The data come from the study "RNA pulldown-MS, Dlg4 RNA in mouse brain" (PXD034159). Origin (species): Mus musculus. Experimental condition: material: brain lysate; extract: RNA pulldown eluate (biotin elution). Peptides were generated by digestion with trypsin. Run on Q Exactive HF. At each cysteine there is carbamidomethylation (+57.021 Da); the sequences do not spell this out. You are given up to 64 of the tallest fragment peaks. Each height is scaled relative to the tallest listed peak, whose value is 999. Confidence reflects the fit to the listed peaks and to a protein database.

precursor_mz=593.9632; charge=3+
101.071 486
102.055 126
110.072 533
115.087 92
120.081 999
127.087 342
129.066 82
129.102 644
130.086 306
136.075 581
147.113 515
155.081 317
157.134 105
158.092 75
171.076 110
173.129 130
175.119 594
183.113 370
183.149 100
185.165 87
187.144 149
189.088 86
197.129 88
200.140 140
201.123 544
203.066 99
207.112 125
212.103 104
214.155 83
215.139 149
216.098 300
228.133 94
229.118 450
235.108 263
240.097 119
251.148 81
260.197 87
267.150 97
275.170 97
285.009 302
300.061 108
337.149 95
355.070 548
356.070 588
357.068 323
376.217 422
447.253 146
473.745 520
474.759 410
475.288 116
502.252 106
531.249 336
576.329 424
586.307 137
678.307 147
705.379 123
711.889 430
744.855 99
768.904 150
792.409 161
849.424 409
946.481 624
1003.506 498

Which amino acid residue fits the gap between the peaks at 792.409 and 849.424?
Gap 57.015: glycine (G), residue mass 57.021.

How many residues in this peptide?
Its length is 17 residues.

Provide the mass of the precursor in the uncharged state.
By the relation M = (m/z − 1.00728) × 3, M is 1778.868 Da.

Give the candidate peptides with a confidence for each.
LDSFSQVGPGSETVTQK (prob. 0.99)

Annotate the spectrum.
imm Q 101.071
imm E 102.055
imm F 120.081
y1-18 129.102
y1-17 130.086
y1 147.113
a2 201.123
int. GPG 212.103
b2 229.118
y2 275.170
y3 376.217
y9^2+ 473.745
y4 475.288
y10^2+ 502.252
y5 576.329
b6 678.307
y6 705.379
y7 792.409
y8 849.424
y9 946.481
y10 1003.506

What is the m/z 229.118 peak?
The peak at m/z 229.118 is assigned to b2, which represents the first 2 residues (LD), charge 1+.

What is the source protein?
Zinc finger protein 638 (Znf638, Q61464), residues 1805 to 1821 (not unique: other genes encoding it, 1).

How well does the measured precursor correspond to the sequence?
Calculation gives m/z 593.9635, hence an error of -0.5 ppm.

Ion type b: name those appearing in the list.
b2 and b6.